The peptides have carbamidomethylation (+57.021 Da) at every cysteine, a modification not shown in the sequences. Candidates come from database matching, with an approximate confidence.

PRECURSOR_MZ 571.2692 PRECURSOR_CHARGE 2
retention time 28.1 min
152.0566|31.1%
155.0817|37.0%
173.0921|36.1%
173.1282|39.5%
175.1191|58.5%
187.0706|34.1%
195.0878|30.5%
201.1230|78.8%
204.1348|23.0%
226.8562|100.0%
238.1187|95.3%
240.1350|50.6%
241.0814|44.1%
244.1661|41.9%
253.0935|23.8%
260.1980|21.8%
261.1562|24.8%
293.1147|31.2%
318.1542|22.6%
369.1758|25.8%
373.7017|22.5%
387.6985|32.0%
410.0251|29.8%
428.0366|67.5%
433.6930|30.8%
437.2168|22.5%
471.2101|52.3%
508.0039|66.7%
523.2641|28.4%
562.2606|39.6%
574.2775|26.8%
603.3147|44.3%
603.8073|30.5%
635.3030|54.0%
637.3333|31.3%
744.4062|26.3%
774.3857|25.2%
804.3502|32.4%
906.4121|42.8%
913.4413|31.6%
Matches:
1. VTHADLHYEG 0.70
Neutral mass: 1140.524 Da
Matched peaks: {"b2": 201.1230, "y8^2+": 471.2101, "precursor-18^2+": 562.2606, "a2": 173.1282, "y2-18": 187.0706, "y7": 804.3502, "b7^2+": 387.6985, "b6": 637.3333, "b7": 774.3857, "internal-HADL": 437.2168}

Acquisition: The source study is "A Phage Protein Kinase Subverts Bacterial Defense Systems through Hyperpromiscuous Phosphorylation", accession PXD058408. Sample origin: Escherichia coli. Experimental condition: material: cells. Enzymatic digestion was performed using trypsin. Fragmentation was carried out by HCD.